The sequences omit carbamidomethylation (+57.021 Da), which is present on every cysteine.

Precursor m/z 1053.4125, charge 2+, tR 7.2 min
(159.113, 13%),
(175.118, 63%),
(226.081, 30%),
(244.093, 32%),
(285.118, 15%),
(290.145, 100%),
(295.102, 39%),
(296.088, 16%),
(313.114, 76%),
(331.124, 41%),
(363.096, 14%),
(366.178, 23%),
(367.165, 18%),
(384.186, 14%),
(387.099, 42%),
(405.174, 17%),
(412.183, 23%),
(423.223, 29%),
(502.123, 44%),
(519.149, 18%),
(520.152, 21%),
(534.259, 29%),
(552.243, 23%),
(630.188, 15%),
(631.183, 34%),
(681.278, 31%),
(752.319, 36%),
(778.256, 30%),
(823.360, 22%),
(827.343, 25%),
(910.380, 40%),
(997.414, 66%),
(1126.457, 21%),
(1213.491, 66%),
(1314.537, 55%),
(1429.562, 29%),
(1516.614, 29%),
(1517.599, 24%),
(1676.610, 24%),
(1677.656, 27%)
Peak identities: y1 at 175.118, y2 at 290.145, y3 at 405.174, y4 at 552.243, y5 at 681.278, y6 at 752.319, y7 at 823.360, y8 at 910.380, y9 at 997.414, y10 at 1126.457, y11 at 1213.491, y12 at 1314.537, y13 at 1429.562, y14 at 1516.614, y15 at 1676.610, b2 at 244.093, b3 at 331.124, b2-18 at 226.081, b3-18 at 313.114, b4-18 at 412.183, internal CSD at 363.096
Leading candidate: ENSVCSDTSESSAAEFDDR, 0.99
Elemental formula: C81H124N24O40S
Calculated monoisotopic mass: 2104.8127 Da
Precursor error: -1.1 ppm
Matched intensity: 64%
Backbone bonds with an ion: 17 of 18
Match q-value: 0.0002
Precursor neutral mass: 2104.810 Da

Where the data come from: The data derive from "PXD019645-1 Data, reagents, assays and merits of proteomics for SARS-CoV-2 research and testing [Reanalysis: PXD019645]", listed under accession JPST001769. The protein sample was treated with trypsin for digestion. Acquired on Orbitrap Fusion Lumos.